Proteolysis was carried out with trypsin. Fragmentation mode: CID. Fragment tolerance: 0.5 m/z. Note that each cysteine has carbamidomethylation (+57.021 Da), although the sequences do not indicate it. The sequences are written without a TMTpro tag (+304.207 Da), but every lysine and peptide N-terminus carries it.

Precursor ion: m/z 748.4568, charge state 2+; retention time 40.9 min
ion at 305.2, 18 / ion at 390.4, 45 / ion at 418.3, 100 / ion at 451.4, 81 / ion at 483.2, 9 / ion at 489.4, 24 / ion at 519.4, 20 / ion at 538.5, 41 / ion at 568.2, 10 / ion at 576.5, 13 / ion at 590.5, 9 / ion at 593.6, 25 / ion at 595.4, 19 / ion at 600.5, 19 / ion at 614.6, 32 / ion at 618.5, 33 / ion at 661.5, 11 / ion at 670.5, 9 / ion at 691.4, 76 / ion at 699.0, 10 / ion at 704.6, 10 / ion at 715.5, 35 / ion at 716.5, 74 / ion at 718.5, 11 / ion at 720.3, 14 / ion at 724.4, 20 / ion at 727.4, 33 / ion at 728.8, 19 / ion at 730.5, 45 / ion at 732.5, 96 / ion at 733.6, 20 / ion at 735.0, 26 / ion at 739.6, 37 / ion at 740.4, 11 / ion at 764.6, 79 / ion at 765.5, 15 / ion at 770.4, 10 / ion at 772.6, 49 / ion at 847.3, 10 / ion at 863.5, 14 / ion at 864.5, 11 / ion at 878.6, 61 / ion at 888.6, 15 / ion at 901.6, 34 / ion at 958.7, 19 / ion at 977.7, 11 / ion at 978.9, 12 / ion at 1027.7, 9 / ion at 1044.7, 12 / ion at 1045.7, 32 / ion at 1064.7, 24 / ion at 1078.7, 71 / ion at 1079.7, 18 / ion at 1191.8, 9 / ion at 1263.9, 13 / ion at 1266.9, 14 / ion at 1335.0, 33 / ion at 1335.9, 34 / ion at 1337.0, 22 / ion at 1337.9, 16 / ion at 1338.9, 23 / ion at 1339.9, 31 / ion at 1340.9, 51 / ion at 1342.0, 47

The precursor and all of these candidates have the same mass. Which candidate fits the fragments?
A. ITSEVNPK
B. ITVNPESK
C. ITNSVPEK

B (ITVNPESK). Matched b and y ions per candidate: 8 for A, 13 for B and 9 for C.

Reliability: 0.99
Peak assignments: [(390.4, "a1"), (418.3, "b1"), (451.4, "y1"), (489.4, "y6 2+"), (519.4, "b2"), (538.5, "y2"), (590.5, "a3"), (600.5, "b3-H2O"), (618.5, "b3"), (704.6, "a4"), (732.5, "b4"), (733.6, "b4 iso1"), (739.6, "parent-H2O 2+"), (764.6, "y4"), (765.5, "y4 iso1"), (878.6, "y5"), (958.7, "b6"), (977.7, "y6"), (1027.7, "b7-H2O"), (1045.7, "b7"), (1078.7, "y7"), (1079.7, "y7 iso1")]